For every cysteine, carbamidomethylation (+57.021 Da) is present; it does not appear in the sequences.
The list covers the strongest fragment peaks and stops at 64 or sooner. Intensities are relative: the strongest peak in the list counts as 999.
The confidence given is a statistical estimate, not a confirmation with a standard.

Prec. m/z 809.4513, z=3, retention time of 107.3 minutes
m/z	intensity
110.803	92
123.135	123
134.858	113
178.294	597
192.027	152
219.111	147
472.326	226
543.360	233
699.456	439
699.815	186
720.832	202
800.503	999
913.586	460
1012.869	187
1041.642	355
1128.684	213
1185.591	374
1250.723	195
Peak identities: y4 472.33, y5 543.36, y7 699.46, y8 800.50, y9 913.59, y10 1041.64, y11 1128.68, b11 1185.59
Ranking: {"IFSSLHVSGEQLSQLTGVAAILR": 0.90}
Chemical formula: C108H180N30O33 | Calculated monoisotopic mass: 2425.3329 Da | Mass error: -0.3 ppm | Explained intensity: 62% | Bond coverage: 8 of 22 | From protein: Protein pelota homolog (PELO, Q9BRX2) | Species: Homo sapiens | Neutral mass: 2425.332 Da | Order not fixed by the main ion series: I1-Q11, G17-V18, A20-R23

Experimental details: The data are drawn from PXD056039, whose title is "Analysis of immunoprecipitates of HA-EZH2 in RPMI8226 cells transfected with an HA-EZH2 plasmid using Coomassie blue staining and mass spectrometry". The specimen is from Homo sapiens. Sample details: strain: RPMI8226; material: myeloma cell line immunoprecipitate; genotype: transfected with HA-EZH2 plasmid; treatment: anti-HA immunoprecipitation (bait HA-EZH2); extract: anti-HA immunoprecipitate, SDS-PAGE gel band, trypsin digest. Digest: trypsin. Mass spectrometer LTQ Orbitrap, fragmentation HCD.